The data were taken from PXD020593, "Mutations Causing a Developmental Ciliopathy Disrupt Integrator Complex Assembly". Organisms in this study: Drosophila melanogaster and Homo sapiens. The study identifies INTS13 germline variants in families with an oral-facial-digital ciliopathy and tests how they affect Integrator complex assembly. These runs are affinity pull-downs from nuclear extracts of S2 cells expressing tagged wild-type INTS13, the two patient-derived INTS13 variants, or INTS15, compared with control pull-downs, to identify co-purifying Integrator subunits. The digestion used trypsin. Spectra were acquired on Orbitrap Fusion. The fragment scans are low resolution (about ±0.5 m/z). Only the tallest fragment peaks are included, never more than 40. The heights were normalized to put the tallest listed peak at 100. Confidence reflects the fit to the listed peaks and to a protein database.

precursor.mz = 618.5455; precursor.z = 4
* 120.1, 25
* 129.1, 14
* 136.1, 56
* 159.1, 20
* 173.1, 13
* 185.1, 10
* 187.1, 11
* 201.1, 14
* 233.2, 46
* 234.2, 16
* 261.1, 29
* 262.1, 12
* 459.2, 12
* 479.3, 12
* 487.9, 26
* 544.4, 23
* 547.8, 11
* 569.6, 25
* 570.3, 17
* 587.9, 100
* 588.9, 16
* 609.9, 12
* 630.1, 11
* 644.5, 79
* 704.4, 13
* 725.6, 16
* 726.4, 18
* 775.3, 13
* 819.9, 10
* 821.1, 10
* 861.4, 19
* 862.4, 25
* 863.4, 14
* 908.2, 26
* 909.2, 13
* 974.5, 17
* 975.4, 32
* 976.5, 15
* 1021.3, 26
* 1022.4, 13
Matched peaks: 459.2 y4; 974.5 y9; 487.9 y9(2+); 544.4 y10(2+) +L; 587.9 y11(2+) +S; 644.5 y12(2+) +L; 726.4 y13(2+) +Y; 630.1 b5; 908.2 b7 +YD; 1021.3 b8 +L; 775.3 b6-H2O; 861.4 b14-H2O(2+); 187.1 a2; 136.1 Imm-Y; 909.2 b7 M+1; 1022.4 b8 M+1
Top candidate: DVDHYYDLYLSLQNSADAGRR - 90%
Modifications: none | Protein: Inhibitor of growth protein (Dmel\CG7379, Q9VEF5) | Protein positions: 52-72 | Taxon: Drosophila melanogaster | Observed mass: 2470.153 Da